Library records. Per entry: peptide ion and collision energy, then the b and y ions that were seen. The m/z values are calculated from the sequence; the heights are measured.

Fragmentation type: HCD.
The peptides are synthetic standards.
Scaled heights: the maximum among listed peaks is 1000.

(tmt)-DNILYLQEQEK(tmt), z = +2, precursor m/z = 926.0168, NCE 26
Peak: 345.197 / 400 b_1
Peak: 376.276 / 600 y_1
Peak: 459.240 / 400 b_2
Peak: 505.318 / 200 y_2
Peak: 572.324 / 800 b_3
Peak: 633.377 / 400 y_3
Peak: 685.408 / 1000 b_4
Peak: 762.419 / 400 y_4
Peak: 848.472 / 800 b_5
Peak: 890.478 / 600 y_5
Peak: 961.556 / 600 b_6
Peak: 1003.562 / 600 y_6
Peak: 1089.614 / 200 b_7
Peak: 1166.625 / 800 y_7
Peak: 1218.657 / 200 b_8
Peak: 1279.710 / 600 y_8
Peak: 1475.758 / 200 b_10
Peak: 1506.837 / 200 y_10

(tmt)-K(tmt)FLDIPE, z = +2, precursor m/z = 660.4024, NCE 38
Peak: 245.113 / 260 y_2
Peak: 481.807 / 1000 b_4^2+
Peak: 538.349 / 100 b_5^2+
Peak: 586.876 / 20 b_6^2+
Peak: 734.497 / 10 b_2
Peak: 962.608 / 130 b_4
Peak: 1075.692 / 20 b_5

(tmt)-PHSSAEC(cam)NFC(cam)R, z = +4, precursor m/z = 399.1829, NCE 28
Peak: 175.119 / 790 y_1
Peak: 241.613 / 60 y_3^2+
Peak: 319.677 / 160 b_4^2+
Peak: 335.150 / 1000 y_2
Peak: 355.195 / 280 b_5^2+
Peak: 419.716 / 520 b_6^2+
Peak: 482.218 / 370 y_3
Peak: 499.732 / 130 b_7^2+
Peak: 556.753 / 140 b_8^2+
Peak: 596.261 / 80 y_4

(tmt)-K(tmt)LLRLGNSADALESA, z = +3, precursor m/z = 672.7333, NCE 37
Peak: 177.087 / 170 y_2
Peak: 485.352 / 20 b_4^2+
Peak: 587.428 / 20 b_1
Peak: 627.427 / 20 b_7^2+
Peak: 670.943 / 20 b_8^2+
Peak: 706.461 / 30 b_9^2+
Peak: 763.975 / 1000 b_10^2+
Peak: 799.493 / 350 b_11^2+
Peak: 856.035 / 90 b_12^2+
Peak: 920.556 / 40 b_13^2+